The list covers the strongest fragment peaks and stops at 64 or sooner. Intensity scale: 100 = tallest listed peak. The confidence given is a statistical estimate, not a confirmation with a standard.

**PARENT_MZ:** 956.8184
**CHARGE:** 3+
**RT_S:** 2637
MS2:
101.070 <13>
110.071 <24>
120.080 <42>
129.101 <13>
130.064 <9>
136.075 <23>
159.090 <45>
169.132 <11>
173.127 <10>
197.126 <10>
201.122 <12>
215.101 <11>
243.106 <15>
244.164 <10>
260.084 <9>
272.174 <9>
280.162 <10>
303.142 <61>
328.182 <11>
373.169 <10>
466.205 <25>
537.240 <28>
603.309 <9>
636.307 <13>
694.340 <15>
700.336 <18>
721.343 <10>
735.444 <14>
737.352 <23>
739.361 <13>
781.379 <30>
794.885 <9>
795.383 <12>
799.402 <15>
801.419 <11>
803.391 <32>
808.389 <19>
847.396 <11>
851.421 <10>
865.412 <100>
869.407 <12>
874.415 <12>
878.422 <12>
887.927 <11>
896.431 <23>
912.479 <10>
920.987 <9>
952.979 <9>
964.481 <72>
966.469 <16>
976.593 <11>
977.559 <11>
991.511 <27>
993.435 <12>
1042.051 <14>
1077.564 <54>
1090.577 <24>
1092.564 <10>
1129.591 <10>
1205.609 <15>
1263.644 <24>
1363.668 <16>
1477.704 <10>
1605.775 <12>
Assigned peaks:
y2+ +HF: 303.14
y3+ +Y: 466.21
y4+ +A: 537.24
y5+ +V: 636.31
y6+ +T: 737.35
y7+ +A: 808.39
y8+ +G: 865.41
y9+ +V: 964.48
y10+ +L: 1077.56
y11+ +W: 1263.64
b4+: 373.17
b7+ +IAH: 694.34
b8+ +S: 781.38
b9+ +P: 878.42
b10+ +I: 991.51
b11+ +V: 1090.58
b12+ +D: 1205.61
b12++: 603.31
b14+ +SA: 1363.67
b15+ +N: 1477.70
b15++: 739.36
b16+ +Q: 1605.78
b16++: 803.39
b17++ +W: 896.43
b18++ +L: 952.98
y8-H2O+: 847.40
b16-NH3++: 794.89
b17-NH3++: 887.93
TV-CO internal: 173.13
TV internal: 201.12
VD internal: 215.10
NQ internal: 243.11
GSD internal: 260.08
IVD internal: 328.18
immonium Q: 101.07
immonium H: 110.07
immonium F: 120.08
immonium Y: 136.08
immonium W: 159.09
b16-NH3++ M+1: 795.38
Match: LGSDIAHSPIVDSANQWLVGATVAYHF (0.99)
Modified residues: none
Molecular formula: C131H194N34O39
Calculated monoisotopic mass: 2867.4242 Da
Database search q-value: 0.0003
From protein: Outer membrane protein OmpV (ompV, P06111)
Position in protein: 231-257
Neutral mass: 2867.433 Da
Order not fixed by the main ion series: L1-D4, I5-H7, S13-A14, H26-F27

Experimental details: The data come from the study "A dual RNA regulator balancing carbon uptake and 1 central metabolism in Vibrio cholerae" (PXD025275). This one is from Vibrio cholerae O1 biovar El Tor str. N16961. Experimental condition: material: cell lysate immunoprecipitate; genotype: wild type with empty vector control; treatment: anti-FLAG pull-down; medium: LB; time: mid-log phase. Protease for the digest: trypsin. MS2 spectra: HCD, acquired on Q Exactive Plus.